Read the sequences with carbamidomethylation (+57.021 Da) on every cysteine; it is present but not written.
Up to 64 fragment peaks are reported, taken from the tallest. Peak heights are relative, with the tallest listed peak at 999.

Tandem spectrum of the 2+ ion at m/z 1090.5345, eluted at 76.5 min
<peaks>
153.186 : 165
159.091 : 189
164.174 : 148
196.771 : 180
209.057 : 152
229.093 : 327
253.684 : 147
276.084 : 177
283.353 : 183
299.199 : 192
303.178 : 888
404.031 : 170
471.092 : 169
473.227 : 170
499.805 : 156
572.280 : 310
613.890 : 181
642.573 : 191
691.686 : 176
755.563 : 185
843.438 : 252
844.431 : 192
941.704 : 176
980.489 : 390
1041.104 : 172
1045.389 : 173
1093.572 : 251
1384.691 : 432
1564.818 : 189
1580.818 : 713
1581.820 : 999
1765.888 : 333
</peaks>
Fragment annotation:
303.178: y(2) +QR
572.280: y(5) +GPD
843.438: y(8) +SAI
980.489: y(9) +H
1093.572: y(10) +L
1384.691: y(12) +YQ
1580.818: y(14) +PV
1765.888: y(16) +GQ
229.093: b(2) +NN
159.091: imm. W
1581.820: y(14) isotope
Proposed peptides:
* NNWGQPVYQLHSAIGPDQR (prob. 99%)
Molecular formula: C96H142N30O29 | Monoisotopic mass: 2179.0559 Da | Cleavages seen: 9 of 18 | Species: Dicentrarchus labrax

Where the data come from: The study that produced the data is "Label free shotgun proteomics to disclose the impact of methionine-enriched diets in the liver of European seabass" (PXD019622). In terms of species, the sample is from Dicentrarchus labrax. Conditions of this sample: material: liver; time: 85 days of feeding. Peptides were produced with trypsin as the protease. The spectra were recorded on Q Exactive.